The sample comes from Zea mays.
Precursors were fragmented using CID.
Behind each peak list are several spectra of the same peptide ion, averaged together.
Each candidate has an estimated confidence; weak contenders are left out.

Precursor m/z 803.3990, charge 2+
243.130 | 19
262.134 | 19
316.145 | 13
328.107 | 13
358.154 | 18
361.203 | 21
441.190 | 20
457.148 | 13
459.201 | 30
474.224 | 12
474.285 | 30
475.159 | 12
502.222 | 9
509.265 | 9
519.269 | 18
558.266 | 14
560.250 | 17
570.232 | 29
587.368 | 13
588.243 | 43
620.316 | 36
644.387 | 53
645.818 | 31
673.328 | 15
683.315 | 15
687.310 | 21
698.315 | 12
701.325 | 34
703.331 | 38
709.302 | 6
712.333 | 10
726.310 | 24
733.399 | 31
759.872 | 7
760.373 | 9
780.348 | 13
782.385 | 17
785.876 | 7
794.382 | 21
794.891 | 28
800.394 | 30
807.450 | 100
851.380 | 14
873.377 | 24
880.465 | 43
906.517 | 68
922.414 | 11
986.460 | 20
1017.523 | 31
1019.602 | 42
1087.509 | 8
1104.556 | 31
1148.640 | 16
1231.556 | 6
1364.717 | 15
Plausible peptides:
* SLDWSHFITGSLDK	very strong, 99%
Chemical formula: C73H108N18O23 | Theoretical neutral mass: 1604.7835 Da | Stretches of unproven order: G10-S11, D13-K14
Annotated peaks:
262.134  y(2)
519.269  y(5)
620.316  y(6)
733.399  y(7)
880.465  y(8)
1017.523  y(9)
509.265  y(9)²⁺
1104.556  y(10)
645.818  y(11)²⁺
703.331  y(12)²⁺
759.872  y(13)²⁺
316.145  b(3)
502.222  b(4)
726.310  b(6)
873.377  b(7)
986.460  b(8)
1087.509  b(9)
1231.556  b(11)
474.224  a(4)
698.315  a(6)
794.382  precursor-H2O²⁺
760.373  y(13)²⁺ iso1
794.891  precursor-H2O²⁺ iso1